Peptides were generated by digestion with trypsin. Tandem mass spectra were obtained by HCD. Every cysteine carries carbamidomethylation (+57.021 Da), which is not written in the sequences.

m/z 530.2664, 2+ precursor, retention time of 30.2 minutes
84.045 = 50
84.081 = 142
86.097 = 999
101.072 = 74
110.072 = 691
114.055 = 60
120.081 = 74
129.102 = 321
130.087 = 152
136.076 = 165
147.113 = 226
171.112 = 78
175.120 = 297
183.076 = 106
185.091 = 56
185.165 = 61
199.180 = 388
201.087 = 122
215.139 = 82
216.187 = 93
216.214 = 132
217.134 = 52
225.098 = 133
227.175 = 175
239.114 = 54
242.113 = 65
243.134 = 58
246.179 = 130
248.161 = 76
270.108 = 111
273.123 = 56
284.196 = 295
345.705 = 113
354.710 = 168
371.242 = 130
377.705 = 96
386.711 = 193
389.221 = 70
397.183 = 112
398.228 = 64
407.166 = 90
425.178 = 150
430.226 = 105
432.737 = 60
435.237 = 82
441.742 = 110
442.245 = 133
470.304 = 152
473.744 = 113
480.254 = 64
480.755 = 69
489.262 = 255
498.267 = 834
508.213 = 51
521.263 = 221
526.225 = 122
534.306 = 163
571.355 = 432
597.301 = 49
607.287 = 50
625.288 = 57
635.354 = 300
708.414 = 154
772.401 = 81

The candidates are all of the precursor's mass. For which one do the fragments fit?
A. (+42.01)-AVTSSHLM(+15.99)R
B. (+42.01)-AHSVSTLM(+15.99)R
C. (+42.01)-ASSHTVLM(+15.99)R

(+42.01)-ASSHTVLM(+15.99)R, choice C. Matched fragment ions of the b and y series: 5 for A, 5 for B and 13 for C.

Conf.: almost certain, 99%
Peak labels:
86.097: imm(L/I)
110.072: imm(H)
114.055: b1
175.120: y1
183.076: b2-H2O
201.087: b2
225.098: int(SH)
239.114: int(HT)
270.108: b3-H2O
354.710: y6-CH4SO++
371.242: y3-CH4SO
377.705: y6-H2O++
386.711: y6++
397.183: a4
398.228: y7-CH4SO++
407.166: b4-H2O
425.178: b4
430.226: y7++
435.237: y3
441.742: y8-CH4SO++
470.304: y4-CH4SO
473.744: y8++
498.267: parent-CH4SO++
508.213: b5-H2O
521.263: parent-H2O++
526.225: b5
534.306: y4
571.355: y5-CH4SO
597.301: a6
607.287: b6-H2O
625.288: b6
635.354: y5
708.414: y6-CH4SO
772.401: y6